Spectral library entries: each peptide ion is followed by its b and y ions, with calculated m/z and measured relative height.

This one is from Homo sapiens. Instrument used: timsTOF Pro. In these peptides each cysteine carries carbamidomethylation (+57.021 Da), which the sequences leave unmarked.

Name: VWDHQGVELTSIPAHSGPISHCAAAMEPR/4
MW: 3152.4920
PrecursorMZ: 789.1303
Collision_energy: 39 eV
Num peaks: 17
272.172 56 y2
401.182 100 b3
401.214 25 y3
603.292 37 y5
674.329 45 y6
723.321 46 b6
742.343 57 y14 2+
745.366 11 y7
810.872 46 y15 2+
822.389 55 b7
894.917 66 y17 2+
951.432 57 b8
951.459 26 y18 2+
1165.564 40 b10
1242.572 12 y11
1396.646 12 y13
1483.678 56 y14

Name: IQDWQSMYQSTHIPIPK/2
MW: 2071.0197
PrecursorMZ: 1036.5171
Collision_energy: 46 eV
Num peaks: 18
244.166 78 y2
357.177 93 b3
454.302 66 y4
543.256 89 b4
567.386 56 y5
671.315 100 b5
704.445 19 y6
758.347 82 b6
805.493 33 y7
892.525 53 y8
1020.584 14 y9
1052.451 27 b8
1180.509 14 b9
1183.647 63 y10
1314.688 14 y11
1401.719 16 y12
1529.778 32 y13
1618.732 14 b13

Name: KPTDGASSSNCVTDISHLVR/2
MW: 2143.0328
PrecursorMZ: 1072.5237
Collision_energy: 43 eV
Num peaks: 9
274.187 26 y2
442.230 61 b4
499.251 72 b5
611.362 24 y5
657.320 22 b7
724.446 100 y6
744.352 22 b8
839.473 46 y7
940.521 26 y8

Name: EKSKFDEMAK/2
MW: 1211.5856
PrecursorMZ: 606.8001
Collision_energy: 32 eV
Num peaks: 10
345.177 55 b3
349.190 100 y3
473.272 33 b4
593.260 20 y5
735.367 45 b6
740.328 68 y6
864.410 70 b7
868.423 57 y7
955.455 77 y8
995.450 61 b8

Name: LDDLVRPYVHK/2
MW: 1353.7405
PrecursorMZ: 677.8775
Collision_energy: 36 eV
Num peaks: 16
229.118 8 b2
284.172 42 y2
344.145 100 b3
383.240 19 y3
457.229 33 b4
643.356 18 y5
712.399 65 b6
799.457 16 y6
809.452 18 b7
898.526 18 y7
972.515 44 b8
1011.610 13 y8
1071.583 49 b9
1126.637 34 y9
1208.642 19 b10
1241.664 16 y10

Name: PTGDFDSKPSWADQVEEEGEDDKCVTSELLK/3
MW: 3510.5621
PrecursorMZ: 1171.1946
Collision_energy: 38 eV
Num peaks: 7
633.251 15 b6
789.472 53 y7
848.378 41 b8
1077.597 13 y9
1218.543 100 b11
1332.603 47 y23 2+
1404.607 28 b13